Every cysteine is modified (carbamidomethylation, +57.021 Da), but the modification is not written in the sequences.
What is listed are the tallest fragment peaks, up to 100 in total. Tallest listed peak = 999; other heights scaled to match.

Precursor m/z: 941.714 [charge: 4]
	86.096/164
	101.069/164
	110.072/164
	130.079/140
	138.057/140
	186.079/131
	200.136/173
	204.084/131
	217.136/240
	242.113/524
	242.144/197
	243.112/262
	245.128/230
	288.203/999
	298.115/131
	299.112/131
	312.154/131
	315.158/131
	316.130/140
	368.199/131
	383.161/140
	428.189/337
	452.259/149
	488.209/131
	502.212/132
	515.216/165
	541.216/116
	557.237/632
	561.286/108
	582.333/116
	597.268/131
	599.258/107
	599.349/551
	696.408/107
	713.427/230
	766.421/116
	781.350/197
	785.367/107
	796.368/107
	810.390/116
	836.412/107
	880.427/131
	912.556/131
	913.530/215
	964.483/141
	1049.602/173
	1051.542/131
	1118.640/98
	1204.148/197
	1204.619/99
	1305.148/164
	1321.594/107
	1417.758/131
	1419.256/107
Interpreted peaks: 288.203 y2 +IR | 599.349 y5 +PVD | 912.556 y8 +SLL | 1049.602 y9 +H | 242.113 b2 +[+42.0106]-AQ | 428.189 b3 +W | 557.237 b4 +E | 582.333 y5-NH3 | 1118.640 y10-H2O | 312.154 internal PVD | 86.096 immonium L/I | 101.069 immonium Q | 110.072 immonium H
Ranking:
1) [+42.0106]-AQWEMLQNLDSPFQDQLHQLYSHSLLPVDIR: 60%
Neutral mass: 3762.827 Da

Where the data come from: The analysed material came from Homo sapiens. Deep one-shot shotgun proteome profiling of an adult human dermal fibroblast cell line using a two-meter monolithic silica C18 capillary column without prefractionation. Triplicate measurements were merged to build a customised protein database for a project on iPS cells. The peptides come from proteins digested with trypsin. MS used: TripleTOF 5600.